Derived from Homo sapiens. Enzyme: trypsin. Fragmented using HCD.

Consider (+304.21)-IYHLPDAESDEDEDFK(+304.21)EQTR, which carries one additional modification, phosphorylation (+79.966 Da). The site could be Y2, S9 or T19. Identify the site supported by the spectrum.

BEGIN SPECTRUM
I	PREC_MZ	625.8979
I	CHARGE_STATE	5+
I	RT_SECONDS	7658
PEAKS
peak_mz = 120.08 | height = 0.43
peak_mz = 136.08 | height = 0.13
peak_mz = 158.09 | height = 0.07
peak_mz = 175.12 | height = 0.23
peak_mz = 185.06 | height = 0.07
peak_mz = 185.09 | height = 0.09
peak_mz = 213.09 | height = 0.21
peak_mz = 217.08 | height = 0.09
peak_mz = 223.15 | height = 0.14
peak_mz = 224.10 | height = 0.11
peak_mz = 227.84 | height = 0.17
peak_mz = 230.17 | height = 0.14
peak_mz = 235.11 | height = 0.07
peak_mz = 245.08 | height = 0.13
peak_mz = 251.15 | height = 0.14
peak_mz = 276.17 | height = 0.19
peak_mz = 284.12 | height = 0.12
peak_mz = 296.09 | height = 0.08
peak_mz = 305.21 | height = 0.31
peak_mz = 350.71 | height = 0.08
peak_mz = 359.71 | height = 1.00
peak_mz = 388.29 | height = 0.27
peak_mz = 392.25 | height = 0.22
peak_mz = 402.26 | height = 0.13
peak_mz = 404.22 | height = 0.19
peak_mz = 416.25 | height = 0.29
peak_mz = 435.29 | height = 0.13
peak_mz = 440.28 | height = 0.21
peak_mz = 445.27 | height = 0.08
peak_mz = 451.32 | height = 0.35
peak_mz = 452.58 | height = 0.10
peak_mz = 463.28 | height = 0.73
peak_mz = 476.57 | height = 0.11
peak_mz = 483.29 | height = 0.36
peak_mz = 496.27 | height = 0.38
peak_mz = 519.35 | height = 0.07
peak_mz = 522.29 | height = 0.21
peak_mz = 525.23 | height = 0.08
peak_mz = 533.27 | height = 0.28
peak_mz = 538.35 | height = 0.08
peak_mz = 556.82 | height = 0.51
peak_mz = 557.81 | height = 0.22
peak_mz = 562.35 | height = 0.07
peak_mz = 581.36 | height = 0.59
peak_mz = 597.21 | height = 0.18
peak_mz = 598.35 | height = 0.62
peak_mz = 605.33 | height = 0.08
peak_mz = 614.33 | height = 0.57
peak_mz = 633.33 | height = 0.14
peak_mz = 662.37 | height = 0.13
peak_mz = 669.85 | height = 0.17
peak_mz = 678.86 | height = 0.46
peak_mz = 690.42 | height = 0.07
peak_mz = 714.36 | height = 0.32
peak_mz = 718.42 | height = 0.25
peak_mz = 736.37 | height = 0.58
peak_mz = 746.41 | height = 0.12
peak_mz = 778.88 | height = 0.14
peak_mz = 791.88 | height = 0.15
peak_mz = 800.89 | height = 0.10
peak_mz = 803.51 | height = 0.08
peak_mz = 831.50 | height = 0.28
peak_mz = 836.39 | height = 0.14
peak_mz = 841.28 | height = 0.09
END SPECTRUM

Site = S9; peptide = (+304.21)-IYHLPDAES(+79.97)DEDEDFK(+304.21)EQTR. Checked against b(3)(2+) at 359.71, b(4)(2+) at 416.25 and b(2) at 581.36: S9 fits, no fit for Y2. ion(s): y(6)(2+) at 556.82, y(7)(2+) at 614.33 and y(9)(2+) at 736.37 | fits: S9 | does not fit: T19.

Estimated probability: 99%
Annotation: 120.08 imm(F); 136.08 imm(Y); 158.09 y(1)-NH3; 175.12 y(1); 185.09 internal-PD-CO; 213.09 internal-PD; 217.08 internal-DE-CO; 223.15 internal-HL-CO; 245.08 internal-DE; 251.15 internal-HL; 276.17 y(2); 284.12 internal-PDA; 305.21 cleaved tag; 350.71 b(3)-H2O(2+); 359.71 b(3)(2+); 404.22 y(3); 416.25 b(4)(2+); 483.29 y(5)(2+); 522.29 b(6)(2+); 533.27 y(4); 556.82 y(6)(2+); 557.81 b(7)(2+); 562.35 internal-K(+304.21)E; 581.36 b(2); 605.33 y(7)-H2O(2+); 614.33 y(7)(2+); 669.85 y(8)-H2O(2+); 678.86 y(8)(2+); 690.42 a(3); 714.36 b(10)-H3PO4(2+); 718.42 b(3); 736.37 y(9)(2+); 778.88 b(11)-H3PO4(2+); 791.88 y(10)-H2O(2+); 800.89 y(10)(2+); 803.51 a(4); 831.50 b(4); 836.39 b(12)-H3PO4(2+)